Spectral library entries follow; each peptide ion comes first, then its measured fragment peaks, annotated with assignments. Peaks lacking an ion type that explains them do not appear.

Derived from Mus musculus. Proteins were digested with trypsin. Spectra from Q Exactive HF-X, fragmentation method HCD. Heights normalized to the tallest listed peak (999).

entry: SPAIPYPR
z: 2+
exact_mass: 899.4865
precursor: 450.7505
70.066 (rel. int. 339) "Imm-P"
86.097 (rel. int. 999) "Imm-L/I"
136.076 (rel. int. 719) "Imm-Y"
175.119 (rel. int. 435) "y(1)"
185.092 (rel. int. 260) "b(2)"
255.145 (rel. int. 107) "y(2)-NH3"
256.129 (rel. int. 559) "b(3)"
532.287 (rel. int. 716) "y(4)"
645.375 (rel. int. 66) "y(5)"
716.406 (rel. int. 110) "y(6)"
Estimated confidence: confident, 98%

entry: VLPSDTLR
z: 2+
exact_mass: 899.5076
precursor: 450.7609
70.066 (rel. int. 343) "Imm-P"
72.081 (rel. int. 474) "Imm-V"
74.061 (rel. int. 190) "Imm-T"
86.097 (rel. int. 999) "Imm-L/I"
175.119 (rel. int. 182) "y(1)"
185.165 (rel. int. 530) "a(2)"
213.160 (rel. int. 141) "b(2)"
344.685 (rel. int. 187) "y(6)^2"
389.252 (rel. int. 42) "y(3)"
504.275 (rel. int. 53) "y(4)"
591.309 (rel. int. 109) "y(5)"
688.363 (rel. int. 197) "y(6)"
Estimated confidence: confident, 99%